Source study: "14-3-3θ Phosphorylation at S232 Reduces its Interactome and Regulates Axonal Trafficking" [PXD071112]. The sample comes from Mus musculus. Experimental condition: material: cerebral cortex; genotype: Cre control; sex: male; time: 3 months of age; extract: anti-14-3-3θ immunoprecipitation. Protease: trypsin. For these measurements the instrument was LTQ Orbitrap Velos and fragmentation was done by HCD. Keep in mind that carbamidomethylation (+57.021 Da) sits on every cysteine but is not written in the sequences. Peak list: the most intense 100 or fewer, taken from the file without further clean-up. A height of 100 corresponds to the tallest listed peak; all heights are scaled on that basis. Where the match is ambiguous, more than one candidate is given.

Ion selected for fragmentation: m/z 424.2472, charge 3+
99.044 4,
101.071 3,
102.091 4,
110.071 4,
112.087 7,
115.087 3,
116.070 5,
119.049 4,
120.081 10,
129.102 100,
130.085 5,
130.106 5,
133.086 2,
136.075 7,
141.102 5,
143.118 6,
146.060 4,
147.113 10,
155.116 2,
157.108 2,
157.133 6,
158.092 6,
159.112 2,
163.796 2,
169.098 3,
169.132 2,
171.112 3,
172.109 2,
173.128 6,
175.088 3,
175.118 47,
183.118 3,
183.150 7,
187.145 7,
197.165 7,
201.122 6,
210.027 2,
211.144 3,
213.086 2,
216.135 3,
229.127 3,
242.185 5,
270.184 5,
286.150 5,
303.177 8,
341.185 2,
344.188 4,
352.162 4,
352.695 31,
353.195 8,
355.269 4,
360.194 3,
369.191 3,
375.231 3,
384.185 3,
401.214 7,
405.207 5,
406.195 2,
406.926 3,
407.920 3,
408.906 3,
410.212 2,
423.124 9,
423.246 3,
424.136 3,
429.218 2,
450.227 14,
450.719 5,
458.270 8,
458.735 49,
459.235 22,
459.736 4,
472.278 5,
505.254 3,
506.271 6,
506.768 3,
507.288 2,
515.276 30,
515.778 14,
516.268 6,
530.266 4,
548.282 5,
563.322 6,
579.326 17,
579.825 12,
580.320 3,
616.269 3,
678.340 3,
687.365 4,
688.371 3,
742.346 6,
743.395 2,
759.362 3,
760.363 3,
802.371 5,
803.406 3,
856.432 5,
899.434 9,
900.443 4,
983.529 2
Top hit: IKIPDRFPER
How sure: 99%
PTMs: none
Monoisotopic mass: 1269.7194 Da
Intensity explained: 47%
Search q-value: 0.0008
Protein match: BTB/POZ domain-containing protein KCTD16 (Kctd16, Q5DTY9)
Protein positions: 404-413
Peak annotations: 112.087 immonium R-NH3, 120.081 immonium F, 157.108 y1-H2O, 158.092 y1-NH3, 169.132 b3-H2O++, 175.118 y1, 183.150 int IP-CO, 211.144 int IP, 213.086 int PD, 242.185 b2, 286.150 y2-H2O, 352.695 y5++, 353.195 y5++ iso1, 355.269 b3, 384.185 y3-NH3, 401.214 y3, 410.212 y6++, 458.735 y7++, 459.235 y7++ iso1, 459.736 y7++ iso2, 506.271 y8-H2O++, 506.768 y8-H2O++ iso1, 515.276 y8++, 515.778 y8++ iso1, 530.266 y4-H2O, 548.282 y4, 579.326 y9++, 579.825 y9++ iso1, 742.346 int PDRFPE, 899.434 y7-NH3, 900.443 y7-NH3 iso1